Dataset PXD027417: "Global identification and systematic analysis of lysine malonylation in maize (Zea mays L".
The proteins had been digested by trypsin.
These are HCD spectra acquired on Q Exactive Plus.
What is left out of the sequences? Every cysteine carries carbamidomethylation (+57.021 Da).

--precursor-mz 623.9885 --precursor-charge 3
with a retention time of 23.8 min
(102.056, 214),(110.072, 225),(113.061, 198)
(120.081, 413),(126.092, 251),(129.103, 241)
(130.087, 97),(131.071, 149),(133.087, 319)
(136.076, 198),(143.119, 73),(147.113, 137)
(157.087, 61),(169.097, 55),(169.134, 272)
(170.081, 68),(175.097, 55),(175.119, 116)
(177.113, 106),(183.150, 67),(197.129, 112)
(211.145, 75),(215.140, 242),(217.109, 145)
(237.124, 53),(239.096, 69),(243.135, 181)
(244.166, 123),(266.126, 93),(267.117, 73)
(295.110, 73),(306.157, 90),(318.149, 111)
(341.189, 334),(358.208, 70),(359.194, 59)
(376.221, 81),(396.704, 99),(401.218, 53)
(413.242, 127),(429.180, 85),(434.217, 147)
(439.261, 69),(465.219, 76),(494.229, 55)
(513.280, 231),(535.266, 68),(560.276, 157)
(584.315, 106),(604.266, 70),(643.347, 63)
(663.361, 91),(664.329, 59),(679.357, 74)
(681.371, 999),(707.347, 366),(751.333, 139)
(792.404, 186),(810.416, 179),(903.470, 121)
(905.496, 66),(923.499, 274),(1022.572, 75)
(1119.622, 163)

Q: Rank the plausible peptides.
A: LEK(mal)M(ox)FPVLEPAHQTK
Probability: 99%
Not ruled out: none

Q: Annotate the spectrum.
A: 147.11 (y1), 376.22 (y3), 513.28 (y4), 584.32 (y5), 681.37 (y6), 341.19 (y6 2+), 810.42 (y7), 923.50 (y8), 1022.57 (y9), 1119.62 (y10), 243.14 (b2), 604.27 (b4), 751.33 (b5), 129.10 (y1-H2O), 130.09 (y1-NH3), 358.21 (y3-H2O), 359.19 (y3-NH3), 663.36 (y6-H2O), 792.40 (y7-H2O), 396.70 (y7-H2O 2+), 905.50 (y8-H2O), 215.14 (a2), 169.10 (int. PA), 169.13 (int. PV-CO), 197.13 (int. PV), 266.13 (int. HQ), 267.12 (int. M(ox)F-CO), 295.11 (int. M(ox)F), 306.16 (int. PAH), 434.22 (int. PAHQ), 439.26 (int. PVLE), 535.27 (int. PAHQT), 102.06 (imm E), 110.07 (imm H), 120.08 (imm F)

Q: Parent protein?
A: RRM domain-containing protein (A0A804QUJ9), residues 627 to 641 (not unique: other genes encoding it, 2).

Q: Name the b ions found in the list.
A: b2, b4 and b5.